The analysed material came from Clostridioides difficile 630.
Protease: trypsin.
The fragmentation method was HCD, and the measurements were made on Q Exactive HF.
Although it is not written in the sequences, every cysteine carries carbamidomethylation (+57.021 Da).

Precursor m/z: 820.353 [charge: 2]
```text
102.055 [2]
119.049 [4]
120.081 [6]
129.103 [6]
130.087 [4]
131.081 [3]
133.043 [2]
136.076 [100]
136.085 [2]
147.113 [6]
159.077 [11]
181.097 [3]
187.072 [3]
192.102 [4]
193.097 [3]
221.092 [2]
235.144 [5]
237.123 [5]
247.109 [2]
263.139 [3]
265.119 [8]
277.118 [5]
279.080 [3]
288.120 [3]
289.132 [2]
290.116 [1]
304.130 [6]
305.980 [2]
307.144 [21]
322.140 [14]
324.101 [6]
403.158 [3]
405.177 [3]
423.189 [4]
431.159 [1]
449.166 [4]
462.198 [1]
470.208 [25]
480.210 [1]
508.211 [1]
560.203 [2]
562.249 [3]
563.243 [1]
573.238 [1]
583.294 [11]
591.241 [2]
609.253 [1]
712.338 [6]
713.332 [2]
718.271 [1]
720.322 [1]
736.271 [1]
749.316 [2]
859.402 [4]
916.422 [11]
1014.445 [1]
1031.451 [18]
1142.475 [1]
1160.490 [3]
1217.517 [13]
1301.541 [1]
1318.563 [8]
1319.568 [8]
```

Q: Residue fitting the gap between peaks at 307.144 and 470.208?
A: The gap amounts to 163.064; the matching residue is tyrosine (Y) at residue mass 163.063.

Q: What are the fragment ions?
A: 147.113: y1+ +K | 307.144: y2+ +C | 470.208: y3+ +Y | 583.294: y4+ +I | 712.338: y5+ +E | 859.402: y6+ +F | 916.422: y7+ +G | 1031.451: y8+ +D | 1160.490: y9+ +E | 1217.517: y10+ +G | 1318.563: y11+ +T | 159.077: b2+ +TG | 322.140: b3+ +Y | 423.189: b4+ +T | 480.210: b5+ +G | 609.253: b6+ +E | 129.103: y1-H2O+ | 130.087: y1-NH3+ | 289.132: y2-H2O+ | 290.116: y2-NH3+ | 1142.475: y9-H2O+ | 1301.541: y11-NH3+ | 304.130: b3-H2O+ | 405.177: b4-H2O+ | 462.198: b5-H2O+ | 591.241: b6-H2O+ | 131.081: a2+ | 187.072: internal-GE | 193.097: internal-GY-CO | 221.092: internal-GY | 237.123: internal-YT-CO | 247.109: internal-YT-H2O | 265.119: internal-YT | 277.118: internal-FE | 288.120: internal-TGE | 324.101: internal-YC | 449.166: internal-EDGF | 102.055: E immonium | 120.081: F immonium | 133.043: C(cam) immonium | 136.076: Y immonium | 1319.568: y11+ isotope

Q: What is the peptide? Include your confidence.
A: TGYTGEDGFEIYCK
Confidence in the match: 0.99

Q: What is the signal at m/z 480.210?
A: The annotation at m/z 480.210 is b5+, which stands for the first 5 residues (TGYTG), charge 1+.